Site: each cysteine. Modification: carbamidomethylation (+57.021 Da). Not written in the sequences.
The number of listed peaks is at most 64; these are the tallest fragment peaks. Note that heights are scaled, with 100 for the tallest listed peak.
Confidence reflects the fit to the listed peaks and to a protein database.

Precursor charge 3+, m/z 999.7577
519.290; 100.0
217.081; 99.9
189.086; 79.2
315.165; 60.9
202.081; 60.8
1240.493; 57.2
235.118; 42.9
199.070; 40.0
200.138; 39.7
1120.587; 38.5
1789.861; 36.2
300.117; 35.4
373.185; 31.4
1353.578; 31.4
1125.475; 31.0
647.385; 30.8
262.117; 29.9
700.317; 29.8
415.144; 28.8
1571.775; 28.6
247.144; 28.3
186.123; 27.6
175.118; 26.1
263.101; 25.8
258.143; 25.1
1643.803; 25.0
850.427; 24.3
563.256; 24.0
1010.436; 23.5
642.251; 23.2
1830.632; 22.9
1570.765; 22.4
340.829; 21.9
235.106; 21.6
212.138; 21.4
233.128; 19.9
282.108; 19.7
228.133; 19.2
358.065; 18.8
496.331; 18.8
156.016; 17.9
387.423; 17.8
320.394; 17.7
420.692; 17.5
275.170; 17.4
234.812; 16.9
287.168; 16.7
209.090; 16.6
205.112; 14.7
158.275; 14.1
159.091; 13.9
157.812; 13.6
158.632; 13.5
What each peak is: 175.118 y1 +R; 563.256 y4 +QME; 700.317 y5 +H; 1010.436 y7 +FY; 1125.475 y8 +D; 1240.493 y9 +D; 1353.578 y10 +L; 159.091 immonium W
Best hit: WEPHYEDVVDNPYLDDFYHQMER 90%
Elemental formula: C136H181N33O43S; Calculated mass: 2996.2712 Da; Matched intensity: 15%; Bonds covered: 7 of 22; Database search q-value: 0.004; Protein: Deoxynucleoside kinase (Fjoh_1482, A5FJV2); Location: 26-48; Precursor neutral mass: 2996.251 Da
Probable co-eluting peptide: DTTDFNVSNIVFASDFTDETKKPFQK/3 at m/z 998.81, with 217.081 b2; 275.170 y2; 519.290 y4; 647.385 y5; 1120.587 y9; 1570.765 y13

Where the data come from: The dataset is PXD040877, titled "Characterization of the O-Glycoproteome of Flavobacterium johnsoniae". Taxon: Flavobacterium johnsoniae UW101. Experimental condition: strain: UW101; material: soluble fraction; extract: SDS-PAGE gel bands, trypsin digest. Proteins were proteolysed with trypsin. Spectra from Orbitrap Fusion Lumos.